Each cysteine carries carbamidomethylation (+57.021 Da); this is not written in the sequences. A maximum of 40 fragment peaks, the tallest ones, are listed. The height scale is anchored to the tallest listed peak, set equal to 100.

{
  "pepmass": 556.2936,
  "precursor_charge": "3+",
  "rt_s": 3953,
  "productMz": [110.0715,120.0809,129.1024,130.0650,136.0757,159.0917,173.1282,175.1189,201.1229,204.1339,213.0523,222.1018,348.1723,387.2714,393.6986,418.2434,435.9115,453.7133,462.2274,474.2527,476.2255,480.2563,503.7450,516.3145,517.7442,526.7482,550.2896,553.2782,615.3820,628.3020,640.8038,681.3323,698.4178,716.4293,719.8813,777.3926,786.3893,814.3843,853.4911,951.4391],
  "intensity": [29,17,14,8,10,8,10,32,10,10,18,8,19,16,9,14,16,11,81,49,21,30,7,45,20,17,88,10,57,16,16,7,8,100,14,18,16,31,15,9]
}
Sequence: LDDRQWHTVEVIR - near certain, 99%
PTMs: none | Molecular formula: C73H115N23O22 | Monoisotopic mass: 1665.8587 Da | Mass error: +0.2 ppm | Matched intensity: 68% | Measured neutral mass: 1665.859 Da | Residues the ladder does not order: D3-Q5, V11-I12
Fragment annotation: H immonium at 110.0715, W immonium at 159.0917, y_1 at 175.1189, a_2 at 201.1229, y_3 at 387.2714, y_7-H2O²⁺ at 418.2434, b_7²⁺ at 476.2255, y_11³⁺ at 480.2563, y_4 at 516.3145, b_8-H2O²⁺ at 517.7442, b_8²⁺ at 526.7482, p-H2O³⁺ at 550.2896, y_5 at 615.3820, b_5 at 628.3020, b_10²⁺ at 640.8038, b_11-H2O²⁺ at 681.3323, y_6-H2O at 698.4178, y_6 at 716.4293, y_11²⁺ at 719.8813, y_12²⁺ at 777.3926, a_6 at 786.3893, b_6 at 814.3843, y_7 at 853.4911, b_7 at 951.4391

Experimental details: Source organism: Stylophora pistillata. The study maps spatial protein–protein interactions among the organic matrix proteins embedded in the skeleton of the stony coral Stylophora pistillata. Cleaned, powdered skeleton was chemically cross-linked with BS3, then decalcified in EDTA, giving EDTA-soluble and EDTA-insoluble protein fractions. Cross-linked peptides were identified by tandem mass spectrometry to build interaction networks. Experimental condition: material: skeleton (cleaned skeletal powder); treatment: BS3 cross-linking; extract: EDTA-soluble skeletal organic matrix. Digest: trypsin. The experiment used Q Exactive HF as its mass spectrometer.